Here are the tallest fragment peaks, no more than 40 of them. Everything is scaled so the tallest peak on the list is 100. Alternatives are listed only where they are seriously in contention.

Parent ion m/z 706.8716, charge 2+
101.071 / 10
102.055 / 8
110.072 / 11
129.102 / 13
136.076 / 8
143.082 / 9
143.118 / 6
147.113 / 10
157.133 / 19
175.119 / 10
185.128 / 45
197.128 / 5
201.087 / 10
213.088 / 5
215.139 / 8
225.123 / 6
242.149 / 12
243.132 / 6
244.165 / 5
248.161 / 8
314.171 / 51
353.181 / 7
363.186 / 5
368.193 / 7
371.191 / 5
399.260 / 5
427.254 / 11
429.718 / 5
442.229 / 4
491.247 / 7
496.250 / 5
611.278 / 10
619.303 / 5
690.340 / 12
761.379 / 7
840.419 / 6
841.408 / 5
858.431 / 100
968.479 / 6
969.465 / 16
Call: LAELQPAAQQDTK (prob. 99%)
Modifications: none
Precursor error: -1.5 ppm
Intensity explained: 90%
Bond coverage: 11 of 12
Measured neutral mass: 1411.729 Da
Order not shown by the fragments: L1-A2
Peaks accounted for: [(858.43, "y8"), (314.17, "b3"), (185.13, "b2"), (157.13, "a2"), (969.47, "y9-NH3"), (129.10, "y1-H2O"), (242.15, "internal LQ"), (690.34, "y6"), (427.25, "b4"), (611.28, "internal PAAQQD"), (101.07, "Q immonium"), (147.11, "y1"), (201.09, "internal AE"), (143.08, "internal AA"), (102.06, "E immonium"), (248.16, "y2"), (215.14, "internal EL-CO"), (761.38, "y7"), (368.19, "internal QPAA"), (491.25, "y4"), (353.18, "internal ELQ-H2O"), (225.12, "internal EL-H2O"), (968.48, "y9-H2O"), (243.13, "internal EL"), (840.42, "y8-H2O"), (619.30, "y5"), (399.26, "a4"), (841.41, "y8-NH3"), (496.25, "internal PAAQQ"), (371.19, "internal ELQ"), (429.72, "y8^2"), (363.19, "y3"), (442.23, "internal AELQ")]

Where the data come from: The analysed material came from Drosophila melanogaster. Proteins were digested with trypsin. Tandem mass spectra were obtained on Q Exactive by means of HCD fragmentation.